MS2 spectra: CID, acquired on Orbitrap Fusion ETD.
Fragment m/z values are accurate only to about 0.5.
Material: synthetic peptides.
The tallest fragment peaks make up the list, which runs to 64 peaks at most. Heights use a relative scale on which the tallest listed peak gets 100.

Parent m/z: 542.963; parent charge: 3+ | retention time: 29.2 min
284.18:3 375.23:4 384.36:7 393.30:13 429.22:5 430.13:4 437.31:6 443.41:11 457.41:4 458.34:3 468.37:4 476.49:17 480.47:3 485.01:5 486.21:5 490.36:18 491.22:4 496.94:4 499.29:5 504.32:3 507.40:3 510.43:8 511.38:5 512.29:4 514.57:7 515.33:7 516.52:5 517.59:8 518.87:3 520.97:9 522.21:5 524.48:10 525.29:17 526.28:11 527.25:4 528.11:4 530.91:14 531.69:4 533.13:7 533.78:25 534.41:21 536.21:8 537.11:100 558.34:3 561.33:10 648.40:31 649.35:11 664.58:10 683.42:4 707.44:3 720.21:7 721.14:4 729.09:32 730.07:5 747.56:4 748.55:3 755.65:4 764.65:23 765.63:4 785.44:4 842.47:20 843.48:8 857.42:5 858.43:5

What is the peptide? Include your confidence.
VAEVRSSLHSWSLR
Assignment confidence: firm, 99%

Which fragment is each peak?
| m/z | ion |
|---|---|
| 375.23 | y3 |
| 393.30 | y6++ |
| 443.41 | y11+++ |
| 490.36 | b9++ |
| 533.78 | b10++ |
| 561.33 | y4 |
| 648.40 | y5 |
| 649.35 | y5 isotope |
| 664.58 | y11++ |
| 729.09 | y12++ |
| 764.65 | y13++ |
| 785.44 | y6 |
| 842.47 | b8 |
| 843.48 | b8 isotope |

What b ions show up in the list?
b8, b9 and b10.